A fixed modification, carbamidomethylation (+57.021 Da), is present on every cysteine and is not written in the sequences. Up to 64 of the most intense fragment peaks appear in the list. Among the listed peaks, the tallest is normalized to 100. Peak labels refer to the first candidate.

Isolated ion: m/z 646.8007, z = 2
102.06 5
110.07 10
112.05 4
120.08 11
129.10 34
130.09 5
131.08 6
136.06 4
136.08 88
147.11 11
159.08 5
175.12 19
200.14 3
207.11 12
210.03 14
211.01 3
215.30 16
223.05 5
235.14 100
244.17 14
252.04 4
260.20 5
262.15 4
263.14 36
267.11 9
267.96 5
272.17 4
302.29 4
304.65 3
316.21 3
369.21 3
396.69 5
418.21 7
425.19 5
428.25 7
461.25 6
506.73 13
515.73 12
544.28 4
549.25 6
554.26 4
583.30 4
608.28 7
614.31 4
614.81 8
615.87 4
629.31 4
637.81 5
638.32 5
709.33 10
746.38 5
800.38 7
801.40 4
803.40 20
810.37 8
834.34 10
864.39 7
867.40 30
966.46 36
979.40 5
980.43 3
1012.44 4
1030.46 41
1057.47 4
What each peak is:
| m/z | ion |
|---|---|
| 131.08 | int GT-CO |
| 136.08 | imm Y |
| 159.08 | int GT |
| 175.12 | y1 |
| 235.14 | a2 |
| 262.15 | y2 |
| 263.14 | b2 |
| 396.69 | y7-H2O^2 |
| 425.19 | y8-H2O^2 |
| 461.25 | y4 |
| 506.73 | y9-H2O^2 |
| 515.73 | y9^2 |
| 608.28 | y5 |
| 709.33 | y6 |
| 746.38 | y7-CH4SO |
| 803.40 | y8-CH4SO |
| 867.40 | y8 |
| 966.46 | y9-CH4SO |
| 1012.44 | y9-H2O |
| 1030.46 | y9 |
Top candidate: YVYGTTM(+15.99)QASR
Est. probability: 0.99
Mods: oxidation on M7; Precursor error: +0.1 ppm; Intensity explained: 60%; From protein: Proteasome subunit alpha type (Esi_0022_0053, D8LID9); Location: 97-107; Protein's organism: Ectocarpus siliculosus; Neutral mass: 1291.587 Da; Order not fixed by the main ion series: Y1-V2, G4-T5, Q8-A9

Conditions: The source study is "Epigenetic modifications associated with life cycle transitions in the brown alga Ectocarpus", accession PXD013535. Sample origin: Ectocarpus siliculosus. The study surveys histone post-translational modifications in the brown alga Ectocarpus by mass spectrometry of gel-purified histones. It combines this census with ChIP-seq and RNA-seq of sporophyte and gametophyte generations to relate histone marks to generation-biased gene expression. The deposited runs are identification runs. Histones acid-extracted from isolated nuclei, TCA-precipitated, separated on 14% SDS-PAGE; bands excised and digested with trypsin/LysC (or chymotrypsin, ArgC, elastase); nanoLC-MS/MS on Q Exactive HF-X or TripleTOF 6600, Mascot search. Recorded for this sample: strain: Ec32; material: histones from isolated nuclei; extract: acid-extracted histones, SDS-PAGE gel band, protease digest. Protease used: trypsin. Instrument used: Q Exactive HF-X. Fragmentation used: HCD.